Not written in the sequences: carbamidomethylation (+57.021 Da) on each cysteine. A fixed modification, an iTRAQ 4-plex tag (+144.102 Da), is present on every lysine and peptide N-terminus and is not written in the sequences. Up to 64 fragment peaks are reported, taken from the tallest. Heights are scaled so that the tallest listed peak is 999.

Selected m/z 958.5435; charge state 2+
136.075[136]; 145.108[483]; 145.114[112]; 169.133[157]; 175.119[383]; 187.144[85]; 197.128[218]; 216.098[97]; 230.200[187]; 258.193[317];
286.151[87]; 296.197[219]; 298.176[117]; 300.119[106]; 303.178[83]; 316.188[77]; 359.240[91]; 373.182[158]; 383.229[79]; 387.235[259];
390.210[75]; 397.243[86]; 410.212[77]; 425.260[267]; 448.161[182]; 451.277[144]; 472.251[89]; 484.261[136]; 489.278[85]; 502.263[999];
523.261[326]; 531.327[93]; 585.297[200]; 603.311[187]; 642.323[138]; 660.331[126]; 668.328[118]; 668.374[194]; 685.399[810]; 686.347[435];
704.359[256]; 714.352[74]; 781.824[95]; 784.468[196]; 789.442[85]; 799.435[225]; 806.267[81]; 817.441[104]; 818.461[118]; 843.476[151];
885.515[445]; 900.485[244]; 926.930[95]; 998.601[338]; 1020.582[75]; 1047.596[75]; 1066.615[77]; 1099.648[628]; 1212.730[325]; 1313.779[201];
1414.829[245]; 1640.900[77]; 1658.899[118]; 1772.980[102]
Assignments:
175.12  y1+ +R
303.18  y2+ +Q
390.21  y3+ +S
489.28  y4+ +V
685.40  y6+ +PV
784.47  y7+ +V
885.52  y8+ +T
998.60  y9+ +I
1099.65  y10+ +T
1212.73  y11+ +L
1313.78  y12+ +T
1414.83  y13+ +T
1658.90  y15+ +ED
258.19  b1+ +I
387.24  b2+ +E
502.26  b3+ +D
603.31  b4+ +T
704.36  b5+ +T
817.44  b6+ +L
286.15  y2-NH3+
373.18  y3-NH3+
472.25  y4-NH3+
668.37  y6-NH3+
1640.90  y15-H2O+
585.30  b4-H2O+
686.35  b5-H2O+
799.44  b6-H2O+
900.49  b7-H2O+
230.20  a1+
359.24  a2+
789.44  a6+
169.13  internal-VP-CO
197.13  internal-VP
216.10  internal-SQ
296.20  internal-VPV
298.18  internal-TVP
316.19  internal-TTL
383.23  internal-PVVS
397.24  internal-TVPV
145.11  whole tag
Shortlist:
1) IEDTTLTITVPVVSQR (very strong, 99%)
PTMs: only the fixed ones | Calculated monoisotopic mass: 1915.0748 Da | Intensity explained: 76% | From protein: Sperm microtubule associated protein 2 (Spmap2, Q9JMB1) | Location: 170-185

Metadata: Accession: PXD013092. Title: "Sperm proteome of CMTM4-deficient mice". Sampled organism(s): Mus musculus. The sample: material: sperm; itraq mix: Cmtm4 knockout and wild type. The peptides come from proteins digested with trypsin. Note that the instrument was Q Exactive.